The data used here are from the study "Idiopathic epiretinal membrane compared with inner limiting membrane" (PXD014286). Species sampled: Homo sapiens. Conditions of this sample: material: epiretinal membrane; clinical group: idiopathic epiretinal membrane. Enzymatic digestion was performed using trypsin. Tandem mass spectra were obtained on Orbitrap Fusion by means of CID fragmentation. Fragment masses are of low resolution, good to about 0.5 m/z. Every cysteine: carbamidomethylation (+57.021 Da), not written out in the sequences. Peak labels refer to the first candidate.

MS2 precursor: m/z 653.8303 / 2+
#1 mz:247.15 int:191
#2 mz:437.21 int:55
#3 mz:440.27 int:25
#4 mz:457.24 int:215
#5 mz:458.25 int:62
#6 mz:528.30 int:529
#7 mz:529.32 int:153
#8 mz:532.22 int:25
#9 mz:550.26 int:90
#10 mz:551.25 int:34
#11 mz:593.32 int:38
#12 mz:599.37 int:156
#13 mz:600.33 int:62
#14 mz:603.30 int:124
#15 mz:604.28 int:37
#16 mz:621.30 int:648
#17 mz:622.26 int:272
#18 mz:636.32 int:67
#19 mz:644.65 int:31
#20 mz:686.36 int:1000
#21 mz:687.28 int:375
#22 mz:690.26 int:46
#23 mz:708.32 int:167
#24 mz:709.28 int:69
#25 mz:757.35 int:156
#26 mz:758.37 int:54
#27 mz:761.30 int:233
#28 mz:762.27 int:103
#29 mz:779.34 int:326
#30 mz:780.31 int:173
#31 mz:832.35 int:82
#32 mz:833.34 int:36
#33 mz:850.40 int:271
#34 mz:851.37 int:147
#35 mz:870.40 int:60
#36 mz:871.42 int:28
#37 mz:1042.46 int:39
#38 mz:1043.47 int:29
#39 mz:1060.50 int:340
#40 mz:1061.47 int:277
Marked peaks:
mz,ion
247.15,y2
437.21,b3
440.27,y4-17
457.24,y4
458.25,y4 13C
528.30,y5
529.32,y5 13C
532.22,b4-18
550.26,b4
551.25,b4 13C
593.32,a5
599.37,y6
600.33,y6 13C
603.30,b5-18
621.30,b5
622.26,b5 13C
686.36,y7
687.28,y7 13C
690.26,b6-18
708.32,b6
709.28,b6 13C
757.35,y8
758.37,y8 13C
761.30,b7-18
762.27,b7-18 13C
779.34,b7
780.31,b7 13C
832.35,b8-18
833.34,b8-18 13C
850.40,b8
851.37,b8 13C
870.40,y9
871.42,y9 13C
1042.46,b10-18
1043.47,b10-18 13C
1060.50,b10
1061.47,b10 13C
Peptide call: SYWLASAAPLPM
Reliability: 99%
Other contenders: none
Mods: none
Chemical formula: C62H91N13O16S
Calculated monoisotopic mass: 1305.6427 Da
Mass error: +2.5 ppm
From protein: Collagen alpha-4(IV) chain (COL4A4, P53420)
Organism: Homo sapiens
Observed mass: 1305.646 Da
Termini: one end was not made by the enzyme
Order taken from the database: S1-W3, P9-L10, P11-M12